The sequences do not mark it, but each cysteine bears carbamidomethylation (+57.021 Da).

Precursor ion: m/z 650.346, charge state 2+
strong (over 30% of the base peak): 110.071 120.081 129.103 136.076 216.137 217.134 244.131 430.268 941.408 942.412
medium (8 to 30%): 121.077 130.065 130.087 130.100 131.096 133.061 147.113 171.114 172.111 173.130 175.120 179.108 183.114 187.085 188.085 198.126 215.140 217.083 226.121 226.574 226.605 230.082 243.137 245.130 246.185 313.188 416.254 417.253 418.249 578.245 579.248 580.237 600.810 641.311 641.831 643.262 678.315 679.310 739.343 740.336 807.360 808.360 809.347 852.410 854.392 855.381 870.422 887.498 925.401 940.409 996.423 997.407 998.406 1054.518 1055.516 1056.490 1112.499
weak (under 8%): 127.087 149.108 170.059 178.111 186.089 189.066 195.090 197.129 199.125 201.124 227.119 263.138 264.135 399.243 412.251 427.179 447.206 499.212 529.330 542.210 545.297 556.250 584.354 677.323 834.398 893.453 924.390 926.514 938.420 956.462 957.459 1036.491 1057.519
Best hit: [Gln->pyro-Glu]-QVDTDTKVPSKV
Assignment confidence: 0.90
Mods: cyclisation to pyroglutamate on the N-terminus
Calculated monoisotopic mass: 1298.6718 Da
Share of listed intensity explained: 12%
Bond coverage: 7 of 11
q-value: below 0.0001
Neutral mass: 1298.677 Da
Matched peaks:
183.114 a2
246.185 y2
412.251 y4-18
427.179 b4
430.268 y4
529.330 y5
542.210 b5
545.297 y10^2
641.831 prec-17^2
643.262 b6
852.410 b8-18
870.422 b8
1036.491 b10-18
1054.518 b10
1055.516 b10 M+1

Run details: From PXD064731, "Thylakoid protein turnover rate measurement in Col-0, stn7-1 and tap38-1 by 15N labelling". The sample is from Arabidopsis thaliana. Recorded for this sample: strain: Col-0; genotype: wild type; treatment: 15N metabolic labelling. Proteolysis: trypsin. Fragmentation by HCD; spectra measured on Orbitrap Exploris 240.